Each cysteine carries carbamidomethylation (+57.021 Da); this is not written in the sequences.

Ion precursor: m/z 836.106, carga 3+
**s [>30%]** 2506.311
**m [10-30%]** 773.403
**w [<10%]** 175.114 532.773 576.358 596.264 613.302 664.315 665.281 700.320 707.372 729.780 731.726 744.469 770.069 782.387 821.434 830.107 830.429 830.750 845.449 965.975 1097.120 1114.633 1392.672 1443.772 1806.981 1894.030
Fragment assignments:
y5: 576.358
y8 +PGD: 845.449
y10 +LR: 1114.633
y13++ +PSD: 707.372
y17: 1806.981
y18 +S: 1894.030
y21+++ +GNK: 731.726
y22+++ +D: 770.069
b6: 613.302
b7 +S: 700.320
b14: 1392.672
b19++: 965.975
b6-NH3: 596.264
parent-H2O+++: 830.107
parent-NH3+++: 830.429
parent: 2506.311
Top hit: TPDGNKSPAPKPSDLRPGDVSSKR
P(correct): 90%
Close rivals: none
Formula: C105H176N34O37
Theoretical neutral mass: 2505.2936 Da
Share of listed intensity explained: 81%
Bond coverage: 8 of 23
Neutral mass: 2505.296 Da
Order not fixed by the main ion series: T1-P2, G4-K6, P8-K11, P12-D14, L15-R16, P17-D19, V20-R24

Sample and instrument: Species in the dataset: Homo sapiens and Trypanosoma cruzi cruzi. The digestion used trypsin. Instrument of acquisition: TripleTOF 6600.